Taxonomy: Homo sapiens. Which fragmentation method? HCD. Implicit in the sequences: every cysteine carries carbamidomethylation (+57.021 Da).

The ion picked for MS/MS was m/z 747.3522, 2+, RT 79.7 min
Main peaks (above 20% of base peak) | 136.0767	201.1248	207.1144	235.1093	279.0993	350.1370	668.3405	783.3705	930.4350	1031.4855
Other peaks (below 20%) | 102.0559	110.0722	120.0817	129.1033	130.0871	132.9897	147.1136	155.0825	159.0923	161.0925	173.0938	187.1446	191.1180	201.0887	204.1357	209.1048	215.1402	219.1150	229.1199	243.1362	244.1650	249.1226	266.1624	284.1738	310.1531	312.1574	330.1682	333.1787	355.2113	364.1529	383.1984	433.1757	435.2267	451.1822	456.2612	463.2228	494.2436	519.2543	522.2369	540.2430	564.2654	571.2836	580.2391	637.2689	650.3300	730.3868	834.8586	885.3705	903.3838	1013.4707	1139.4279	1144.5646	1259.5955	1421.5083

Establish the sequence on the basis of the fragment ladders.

Neutral mass 1492.690 Da (precursor m/z 747.3522, 2+).

With water plus a proton (19.018) as the starting point, the y ladder from the C-terminus reads:
y1 147.1136: +128.0958 = K
y2 284.1738: +137.0602 = H
y3 355.2113: +71.0375 = A
y4 456.2612: +101.0499 = T
y5 571.2836: +115.0224 = D
y6 668.3405: +97.0569 = P
y7 783.3705: +115.0300 = D
y8 930.4350: +147.0645 = F
y9 1031.4855: +101.0505 = T
y10 1144.5646: +113.0791 = L/I
y11 1259.5955: +115.0309 = D
The gap from the last y ion to the whole peptide (MH+) is 234.10, which corresponds to a gap, perhaps A + Y, or F + S, or H + P

b series | from N-terminus | start H+ (1.007):
b2 235.1093: +234.1020 = a gap, perhaps A + Y, or F + S, or H + P
b3 350.1370: +115.0277 = D
b4 463.2228: +113.0858 = L/I
b5 564.2654: +101.0426 = T

What the steps support is [234.1020 Da]DLTFDPDTAHK; they leave the rest open. Read L as L or I.

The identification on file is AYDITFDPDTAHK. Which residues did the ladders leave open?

AY accounts for the 234.1020 gap (calc. 234.100).
Peptide mass: 1492.683 Da (calculated).

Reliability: 99%
Fragment assignments: 350.1370 [b3], 668.3405 [y6], 1031.4855 [y9], 207.1144 [a2], 235.1093 [b2], 136.0767 [Imm-Y], 930.4350 [y8], 201.1248 [internal DI-28], 783.3705 [y7], 279.0993 [internal YD], 284.1738 [y2], 129.1033 [y1-18], 229.1199 [internal DI], 1259.5955 [y11], 456.2612 [y4], 147.1136 [y1], 330.1682 [internal DIT], 435.2267 [a4], 110.0722 [Imm-H], 650.3300 [y6-18], 120.0817 [Imm-F], 355.2113 [y3], 215.1402 [internal IT], 312.1574 [internal DIT-18], 173.0938 [internal TA], 1013.4707 [y9-18], 266.1624 [y2-18], 1144.5646 [y10], 564.2654 [b5], 130.0871 [y1-17], 522.2369 [internal PDTAH], 364.1529 [internal TFD], 187.1446 [internal IT-28], 571.2836 [y5], 155.0825 [internal TA-18], 463.2228 [b4], 209.1048 [internal AH], 249.1226 [internal TF], 310.1531 [internal TAH]